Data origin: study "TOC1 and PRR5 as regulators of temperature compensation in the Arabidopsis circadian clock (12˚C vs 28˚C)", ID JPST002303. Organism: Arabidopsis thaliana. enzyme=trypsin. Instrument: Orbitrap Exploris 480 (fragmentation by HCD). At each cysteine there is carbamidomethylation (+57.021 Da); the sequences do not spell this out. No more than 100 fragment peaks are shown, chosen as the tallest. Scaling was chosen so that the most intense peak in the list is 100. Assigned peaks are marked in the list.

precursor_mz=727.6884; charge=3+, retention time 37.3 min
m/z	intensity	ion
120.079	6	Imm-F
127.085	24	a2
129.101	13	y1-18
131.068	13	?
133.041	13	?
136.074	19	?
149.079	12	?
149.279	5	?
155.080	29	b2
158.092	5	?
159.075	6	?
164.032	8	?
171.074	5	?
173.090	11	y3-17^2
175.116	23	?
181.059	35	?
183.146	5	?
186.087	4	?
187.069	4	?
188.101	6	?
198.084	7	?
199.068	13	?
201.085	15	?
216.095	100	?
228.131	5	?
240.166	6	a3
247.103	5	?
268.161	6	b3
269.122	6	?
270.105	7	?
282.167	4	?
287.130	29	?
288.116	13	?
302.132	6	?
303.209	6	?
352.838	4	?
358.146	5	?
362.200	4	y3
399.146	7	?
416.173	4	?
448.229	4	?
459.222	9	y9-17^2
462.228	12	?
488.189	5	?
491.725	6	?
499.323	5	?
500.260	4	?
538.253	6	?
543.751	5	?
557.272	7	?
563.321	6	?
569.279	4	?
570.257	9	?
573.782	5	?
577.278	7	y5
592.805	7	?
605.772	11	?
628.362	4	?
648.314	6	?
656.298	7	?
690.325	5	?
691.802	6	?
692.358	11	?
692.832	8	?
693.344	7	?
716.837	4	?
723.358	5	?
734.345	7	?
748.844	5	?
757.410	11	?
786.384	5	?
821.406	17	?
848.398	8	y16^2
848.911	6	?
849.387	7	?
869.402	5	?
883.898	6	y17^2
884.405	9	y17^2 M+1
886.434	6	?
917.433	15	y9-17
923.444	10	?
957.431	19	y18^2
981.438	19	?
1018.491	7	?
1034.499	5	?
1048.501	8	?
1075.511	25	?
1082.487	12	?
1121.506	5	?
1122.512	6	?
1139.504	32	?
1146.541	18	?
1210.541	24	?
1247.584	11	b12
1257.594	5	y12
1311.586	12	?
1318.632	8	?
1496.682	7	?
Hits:
- GPIFAFGPHHDAGATQSQSQK (prob. 0.90)
Calculated mass: 2180.0399 Da
Error: +1.6 ppm
Share of listed intensity explained: 19%
Precursor neutral mass: 2180.043 Da
Residues the ladder does not order: G1-P2, F6-H9, H10-A12, G13-Q16, S17-Q18, S19-K21
Further peaks fit a co-eluting peptide: SQAETGEIKGHYLNATAGTCEEM[Oxidation]IKR (4+, m/z 728.35): y1 175.116, b2 216.095, b3 287.130, y2 303.209, b4 416.173, y6 821.406, y7 981.438, y8 1082.487, y9 1139.504, y10 1210.541, y11 1311.586